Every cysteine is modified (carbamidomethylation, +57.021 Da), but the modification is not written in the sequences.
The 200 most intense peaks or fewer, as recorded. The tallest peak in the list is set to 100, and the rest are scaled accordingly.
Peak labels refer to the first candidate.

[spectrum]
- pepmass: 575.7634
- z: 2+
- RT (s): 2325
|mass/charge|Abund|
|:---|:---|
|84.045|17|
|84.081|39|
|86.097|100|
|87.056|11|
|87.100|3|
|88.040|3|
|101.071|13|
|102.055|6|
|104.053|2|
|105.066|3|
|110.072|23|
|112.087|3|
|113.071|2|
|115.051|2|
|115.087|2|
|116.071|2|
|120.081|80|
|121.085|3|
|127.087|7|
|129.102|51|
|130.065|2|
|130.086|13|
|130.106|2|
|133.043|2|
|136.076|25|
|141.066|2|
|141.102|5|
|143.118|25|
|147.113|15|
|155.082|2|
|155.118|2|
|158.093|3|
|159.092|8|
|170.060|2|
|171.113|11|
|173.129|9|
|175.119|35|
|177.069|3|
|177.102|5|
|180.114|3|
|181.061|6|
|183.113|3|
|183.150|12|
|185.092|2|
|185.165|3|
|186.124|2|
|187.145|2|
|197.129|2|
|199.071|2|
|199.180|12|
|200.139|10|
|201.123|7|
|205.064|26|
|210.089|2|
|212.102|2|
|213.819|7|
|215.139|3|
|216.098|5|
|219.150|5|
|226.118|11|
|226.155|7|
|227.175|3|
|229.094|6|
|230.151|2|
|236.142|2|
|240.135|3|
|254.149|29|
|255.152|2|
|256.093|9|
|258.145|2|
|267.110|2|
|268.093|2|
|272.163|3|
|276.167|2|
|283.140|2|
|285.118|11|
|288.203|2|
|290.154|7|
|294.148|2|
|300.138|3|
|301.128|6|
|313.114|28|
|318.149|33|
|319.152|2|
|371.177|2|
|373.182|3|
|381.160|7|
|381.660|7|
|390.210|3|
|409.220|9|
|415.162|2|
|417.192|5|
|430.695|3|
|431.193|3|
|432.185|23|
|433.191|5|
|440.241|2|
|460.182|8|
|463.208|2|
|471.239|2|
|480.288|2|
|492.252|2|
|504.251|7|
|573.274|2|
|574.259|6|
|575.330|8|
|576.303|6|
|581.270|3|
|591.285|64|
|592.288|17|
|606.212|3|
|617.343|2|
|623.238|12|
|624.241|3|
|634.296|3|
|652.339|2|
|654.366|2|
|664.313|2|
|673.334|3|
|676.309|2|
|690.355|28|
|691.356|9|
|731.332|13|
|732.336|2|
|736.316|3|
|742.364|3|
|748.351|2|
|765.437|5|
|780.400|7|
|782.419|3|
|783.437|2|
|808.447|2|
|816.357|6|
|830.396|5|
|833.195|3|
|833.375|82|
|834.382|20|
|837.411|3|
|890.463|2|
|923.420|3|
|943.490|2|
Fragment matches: imm(L/I) at 86.10 | y7 at 833.38 | y1 at 175.12 | b3 at 318.15 | b3-CH4SO at 254.15 | b2 at 205.06 | y7 iso1 at 834.38 | y5 at 623.24 | a3 at 290.15 | y7-NH3 at 816.36 | y7++ at 417.19 | y1-NH3 at 158.09 | a2 at 177.07 | y5 iso1 at 624.24 | y6 at 736.32 | imm(R-NH3) at 112.09 | y5-NH3 at 606.21 | b3-H2O at 300.14 | imm(L/I) iso1 at 87.10 | imm(C(cam)) at 133.04 | b2-CH4SO at 141.07 | internal-PIC at 371.18 | y4 at 463.21 | b3 iso1 at 319.15 | imm(M) at 104.05 | b3-CH4SO iso1 at 255.15
Possible peptides:
1) M(+15.99)GIPICGACR 98%
Modified residues: oxidation on M1
Formula: C45H79N15O14S3
Mass error: +2.6 ppm
Backbone bonds with an ion: 6 of 9
Taxon: Dreissena polymorpha
Neutral mass: 1149.512 Da
Residues whose order the peaks leave open: M1-G2, G7-C9

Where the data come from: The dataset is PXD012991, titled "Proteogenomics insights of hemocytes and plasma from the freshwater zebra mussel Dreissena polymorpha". Derived from Dreissena polymorpha. Proteolysis: trypsin. Spectrometer: Q Exactive.